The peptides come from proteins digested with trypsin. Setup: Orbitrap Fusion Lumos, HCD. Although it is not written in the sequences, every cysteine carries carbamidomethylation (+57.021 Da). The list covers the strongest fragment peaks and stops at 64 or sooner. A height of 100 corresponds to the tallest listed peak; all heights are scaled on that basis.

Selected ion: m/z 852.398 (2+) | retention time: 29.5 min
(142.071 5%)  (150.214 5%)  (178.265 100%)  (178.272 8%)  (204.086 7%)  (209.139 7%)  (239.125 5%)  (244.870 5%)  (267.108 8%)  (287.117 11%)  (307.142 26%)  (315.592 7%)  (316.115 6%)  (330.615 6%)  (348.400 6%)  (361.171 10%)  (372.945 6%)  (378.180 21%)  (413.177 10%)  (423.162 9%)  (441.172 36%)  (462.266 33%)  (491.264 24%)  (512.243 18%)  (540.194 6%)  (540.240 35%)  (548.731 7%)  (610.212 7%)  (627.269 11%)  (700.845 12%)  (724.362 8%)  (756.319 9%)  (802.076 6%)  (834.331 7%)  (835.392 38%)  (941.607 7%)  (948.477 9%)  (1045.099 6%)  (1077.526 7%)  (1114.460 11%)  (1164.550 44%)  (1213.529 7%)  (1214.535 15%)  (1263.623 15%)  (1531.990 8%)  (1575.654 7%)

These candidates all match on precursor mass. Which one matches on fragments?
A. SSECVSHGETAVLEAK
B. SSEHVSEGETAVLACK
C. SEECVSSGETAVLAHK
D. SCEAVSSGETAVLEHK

Select B (SSEHVSEGETAVLACK).

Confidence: 0.99
Peak annotations:
ion	m/z
y2 +CK	307.14
y3 +A	378.18
y4 +L	491.26
y9	948.48
y10 +E	1077.53
y11 +S	1164.55
y12 +V	1263.62
y13(2+) +H	700.85
b4	441.17
b5 +V	540.24
b6 +S	627.27
b7 +E	756.32
b11	1114.46
b12 +V	1213.53
b4-H2O	423.16
b11-H2O(2+)	548.73
a4	413.18
a5	512.24
internal-EH	267.11
internal-EGE	316.12